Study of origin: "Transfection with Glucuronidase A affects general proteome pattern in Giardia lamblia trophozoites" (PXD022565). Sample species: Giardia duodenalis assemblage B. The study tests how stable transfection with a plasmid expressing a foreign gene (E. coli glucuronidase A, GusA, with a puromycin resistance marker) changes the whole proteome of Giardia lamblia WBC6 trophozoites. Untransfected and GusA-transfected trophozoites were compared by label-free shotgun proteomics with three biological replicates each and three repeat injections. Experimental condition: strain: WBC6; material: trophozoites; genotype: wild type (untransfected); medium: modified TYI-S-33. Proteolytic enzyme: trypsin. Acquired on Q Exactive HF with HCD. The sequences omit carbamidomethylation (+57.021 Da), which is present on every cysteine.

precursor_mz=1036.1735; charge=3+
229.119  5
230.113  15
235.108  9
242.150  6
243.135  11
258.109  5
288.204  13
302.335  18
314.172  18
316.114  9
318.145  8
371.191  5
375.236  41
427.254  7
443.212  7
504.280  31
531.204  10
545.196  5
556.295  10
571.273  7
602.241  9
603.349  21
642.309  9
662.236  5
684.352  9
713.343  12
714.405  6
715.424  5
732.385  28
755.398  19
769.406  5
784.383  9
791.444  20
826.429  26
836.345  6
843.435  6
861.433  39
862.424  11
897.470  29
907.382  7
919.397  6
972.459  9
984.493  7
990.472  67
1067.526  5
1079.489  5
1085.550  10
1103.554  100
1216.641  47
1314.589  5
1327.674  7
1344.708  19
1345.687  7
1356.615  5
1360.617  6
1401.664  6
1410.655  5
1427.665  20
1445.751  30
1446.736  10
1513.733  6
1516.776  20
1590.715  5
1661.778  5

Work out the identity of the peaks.
* 288.204 = y2
* 375.236 = y3
* 504.280 = y4
* 603.349 = y5
* 732.385 = y6
* 861.433 = y7
* 990.472 = y8
* 1103.554 = y9
* 1216.641 = y10
* 1344.708 = y11
* 1445.751 = y12
* 1516.776 = y13
* 314.172 = b3
* 427.254 = b4
* 556.295 = b5
* 684.352 = b6
* 755.398 = b7
* 826.429 = b8
* 897.470 = b9
* 984.493 = b10
* 1356.615 = b13
* 1427.665 = b14
* 1590.715 = b15
* 1661.778 = b16
* 843.435 = y7-H2O
* 972.459 = y8-H2O
* 1085.550 = y9-H2O
* 1327.674 = y11-NH3
* 1410.655 = b14-NH3
* 229.119 = int. EV
* 230.113 = int. TQ
* 235.108 = int. AY
* 242.150 = int. QI
* 243.135 = int. EL
* 258.109 = int. EQ
* 316.114 = int. DEA
* 371.191 = int. LEQ
* 443.212 = int. AELE

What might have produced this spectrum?
1) IAELEQAAASQDEAYATQILEEEVESLR: firm

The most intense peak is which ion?
Ion: y9. m/z: 1103.554. Corresponds to the last 9 residues (LEEEVESLR), charge 1+.

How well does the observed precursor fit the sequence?
The expected m/z is 1036.1736, making the error -0.1 ppm.